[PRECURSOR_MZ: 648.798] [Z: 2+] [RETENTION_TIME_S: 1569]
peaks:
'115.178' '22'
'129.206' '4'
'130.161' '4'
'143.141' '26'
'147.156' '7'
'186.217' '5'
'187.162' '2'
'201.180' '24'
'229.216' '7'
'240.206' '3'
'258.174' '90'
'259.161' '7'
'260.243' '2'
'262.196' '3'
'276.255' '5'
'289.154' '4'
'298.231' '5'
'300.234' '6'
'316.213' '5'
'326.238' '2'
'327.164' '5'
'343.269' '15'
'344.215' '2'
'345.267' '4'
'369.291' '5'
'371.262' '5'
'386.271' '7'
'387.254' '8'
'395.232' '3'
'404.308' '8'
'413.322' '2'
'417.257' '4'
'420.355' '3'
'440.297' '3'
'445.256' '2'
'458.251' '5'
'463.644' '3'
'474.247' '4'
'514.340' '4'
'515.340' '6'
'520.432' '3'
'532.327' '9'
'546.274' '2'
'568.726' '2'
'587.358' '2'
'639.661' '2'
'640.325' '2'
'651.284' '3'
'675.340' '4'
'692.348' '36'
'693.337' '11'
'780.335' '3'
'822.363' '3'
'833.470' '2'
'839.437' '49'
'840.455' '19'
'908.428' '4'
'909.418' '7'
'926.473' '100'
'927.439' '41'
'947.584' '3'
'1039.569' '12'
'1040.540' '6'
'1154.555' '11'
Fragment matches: no ion series assigned
Best candidate: AADLSFC(cam)QQEK (prob. 60%)
Observed mass: 1295.581 Da

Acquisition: Experimental condition: run type: standard. Peptides were fragmented with HCD. These are synthetic peptides, not a digest.